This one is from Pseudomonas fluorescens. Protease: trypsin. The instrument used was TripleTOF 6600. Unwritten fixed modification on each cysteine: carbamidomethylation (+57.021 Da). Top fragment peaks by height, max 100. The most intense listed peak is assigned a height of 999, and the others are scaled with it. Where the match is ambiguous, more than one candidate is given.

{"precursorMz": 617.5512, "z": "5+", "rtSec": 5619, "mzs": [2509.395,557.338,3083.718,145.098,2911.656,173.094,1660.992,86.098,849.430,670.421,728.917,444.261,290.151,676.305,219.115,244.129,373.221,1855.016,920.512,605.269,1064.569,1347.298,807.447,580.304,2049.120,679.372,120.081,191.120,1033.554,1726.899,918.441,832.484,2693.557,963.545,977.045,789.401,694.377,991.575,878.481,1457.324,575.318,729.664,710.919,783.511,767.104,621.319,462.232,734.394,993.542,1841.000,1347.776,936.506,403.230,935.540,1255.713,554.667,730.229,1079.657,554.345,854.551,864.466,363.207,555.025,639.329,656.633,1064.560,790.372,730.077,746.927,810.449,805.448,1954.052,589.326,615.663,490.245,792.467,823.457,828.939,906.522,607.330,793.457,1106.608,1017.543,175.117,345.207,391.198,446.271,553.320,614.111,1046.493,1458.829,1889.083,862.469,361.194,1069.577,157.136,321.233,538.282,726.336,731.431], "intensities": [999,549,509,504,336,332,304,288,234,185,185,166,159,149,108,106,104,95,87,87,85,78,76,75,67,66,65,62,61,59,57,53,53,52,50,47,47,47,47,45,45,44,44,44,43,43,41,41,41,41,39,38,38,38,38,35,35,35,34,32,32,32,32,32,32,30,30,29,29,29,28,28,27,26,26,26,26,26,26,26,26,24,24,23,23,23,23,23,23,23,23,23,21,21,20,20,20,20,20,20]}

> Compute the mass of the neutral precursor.
3082.720 Da, which is the difference m/z − 1.00728 multiplied by 5.

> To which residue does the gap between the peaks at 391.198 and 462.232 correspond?
The gap amounts to 71.034; the matching residue is alanine (A) at residue mass 71.037.

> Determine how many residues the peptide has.
Residue count: 28.

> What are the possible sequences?
* TAAFALPILHCIDPAKREPQALILAPTR | 99%

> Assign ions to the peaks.
y1 175.117; y3 373.221; y4 444.261; y5 557.338; y6 670.421; y7 783.511; y8 854.551; y10 1079.657; y15 1660.992; y17 1889.083; y18 2049.120; y20^3 767.104; y22 2509.395; y24 2693.557; y26 2911.656; b2 173.094; b3 244.129; b4 391.198; b5 462.232; b6 575.318; b22^3 805.448; y12-17 1347.776; b20-18^2 1106.608; a2 145.098; precursor 3083.718; int AF 219.115; int AAF 290.151; int PILHC 621.319; L/I immonium 86.098; F immonium 120.081
Apparently also in the isolation window: KPIPEELQELADEWR, 3+, precursor 618.32. Ions: y3 490.245; y4 605.269; y5 676.305; b6 694.377; y8 1046.493; b9 1064.560